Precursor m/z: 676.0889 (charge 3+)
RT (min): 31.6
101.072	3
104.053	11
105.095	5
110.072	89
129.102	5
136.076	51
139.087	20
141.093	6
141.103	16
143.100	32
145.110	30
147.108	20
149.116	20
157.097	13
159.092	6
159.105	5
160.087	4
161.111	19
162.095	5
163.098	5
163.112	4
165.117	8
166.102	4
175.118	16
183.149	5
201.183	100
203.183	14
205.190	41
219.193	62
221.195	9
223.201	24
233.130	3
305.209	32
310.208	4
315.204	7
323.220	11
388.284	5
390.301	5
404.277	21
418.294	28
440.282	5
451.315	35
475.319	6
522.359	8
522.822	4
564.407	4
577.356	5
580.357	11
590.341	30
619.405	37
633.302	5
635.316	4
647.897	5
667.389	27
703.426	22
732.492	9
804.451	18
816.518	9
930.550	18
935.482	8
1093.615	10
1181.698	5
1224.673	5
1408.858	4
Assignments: 451.32 = y1 +K(itraq8) | 522.36 = y2 +A | 619.41 = y3 +P | 310.21 = y3^2 | 732.49 = y4 +L | 418.29 = b1 +(itraq8)-I | 522.82 = b6^2 | 1181.70 = b7 +H | 647.90 = b8^2 +I | 390.30 = a1 | 110.07 = imm(H)
Match: (itraq8)-ILDRIEHILPAK(itraq8) (90%); (itraq8)-LQEEGK(itraq8)IPAK(itraq8) at M+1 (10%)
PTMs: an iTRAQ 8-plex tag on the N-terminus and an iTRAQ 8-plex tag on K12 | Share of listed intensity explained: 22% | Bond coverage: 7 of 11 | Protein's organism: Acanthochromis polyacanthus | Precursor neutral mass: 2025.245 Da | Order not fixed by the main ion series: L2-E6
Likely co-fragmented peptide: (itraq8)-VADLLNYMHSK(itraq8)E, 3+, precursor 676.70. Ions: 475.32 = b2 | 580.36 = y2 | 667.39 = y3 | 703.43 = b4 | 804.45 = y4 | 816.52 = b5 | 1093.62 = b7

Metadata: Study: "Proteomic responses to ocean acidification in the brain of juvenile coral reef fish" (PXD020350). The specimen is from Acanthochromis polyacanthus. Conditions of this sample: material: whole brain; time: juvenile, 5 weeks old; extract: protein, tryptic peptides, SCX fractionated; mixed channels: control and elevated CO2 (short-term, long-term, inter-generational) for sensitive and tolerant parental phenotypes. Cleaved with trypsin. The data come from Q Exactive HF.